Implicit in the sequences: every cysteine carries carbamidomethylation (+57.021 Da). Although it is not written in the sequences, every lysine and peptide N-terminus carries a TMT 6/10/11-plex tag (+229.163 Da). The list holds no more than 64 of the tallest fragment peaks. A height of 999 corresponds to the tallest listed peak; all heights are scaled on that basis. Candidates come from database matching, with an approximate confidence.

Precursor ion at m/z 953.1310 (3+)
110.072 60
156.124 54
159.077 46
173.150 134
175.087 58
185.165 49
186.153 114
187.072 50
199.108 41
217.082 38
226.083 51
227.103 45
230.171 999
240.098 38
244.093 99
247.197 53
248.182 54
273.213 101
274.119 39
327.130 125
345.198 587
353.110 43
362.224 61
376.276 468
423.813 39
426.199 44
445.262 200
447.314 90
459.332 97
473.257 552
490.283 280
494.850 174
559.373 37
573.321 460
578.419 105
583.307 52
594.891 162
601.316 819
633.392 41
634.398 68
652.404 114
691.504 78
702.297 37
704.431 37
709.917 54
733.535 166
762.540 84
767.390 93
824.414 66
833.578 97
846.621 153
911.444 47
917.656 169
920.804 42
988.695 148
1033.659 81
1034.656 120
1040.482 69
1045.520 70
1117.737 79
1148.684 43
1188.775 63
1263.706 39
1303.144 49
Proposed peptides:
- DQQPS(ph)GSEGEDDDAEAALKK (65%)
- DQQPSGS(ph)EGEDDDAEAALKK (35%)
Protein: THUMP domain-containing protein 1 (Thumpd1, Q99J36)
Protein positions: 82-101
Protein's organism: Mus musculus
Peak identities (top candidate): 376.276: y1; 733.535: y2; 846.621: y3; 423.813: y3 2+; 917.656: y4; 459.332: y4 2+; 988.695: y5; 494.850: y5 2+; 1117.737: y6; 559.373: y6 2+; 1188.775: y7; 594.891: y7 2+; 652.404: y8 2+; 709.917: y9 2+; 345.198: b1; 473.257: b2; 601.316: b3; 583.307: b3-H2O; 767.390: b5-H3PO4; 824.414: b6-H3PO4; 911.444: b7-H3PO4; 1040.482: b8-H3PO4; 445.262: a2; 573.321: a3; 159.077: internal EG-CO; 187.072: internal EG; 217.082: internal SE; 230.171: intact tag

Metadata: Organism: Mus musculus. Sample details: strain: C57BL/6J; material: pancreatic islets.